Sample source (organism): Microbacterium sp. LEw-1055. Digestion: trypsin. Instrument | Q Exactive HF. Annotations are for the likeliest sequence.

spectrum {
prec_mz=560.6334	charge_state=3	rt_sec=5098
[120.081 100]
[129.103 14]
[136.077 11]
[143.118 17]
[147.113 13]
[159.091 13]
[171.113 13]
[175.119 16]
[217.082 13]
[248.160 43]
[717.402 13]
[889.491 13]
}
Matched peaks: y1 +K at 147.113, y2 +T at 248.160, y6 at 717.402, y8 +TA at 889.491, b2 +VA at 171.113, y1-H2O at 129.103, a2 at 143.118, int. SE at 217.082, imm(F) at 120.081
First choice: VAGTSEFVTAIQLDTK
Reliability: 0.90
PTMs: none; Formula: C74H122N18O26; Precursor mass error: +0.4 ppm; Intensity explained: 86%; Bond coverage: 5 of 15; Source protein: Polyribonucleotide nucleotidyltransferase (pnp, A0AAJ5SH08); Neutral mass: 1678.878 Da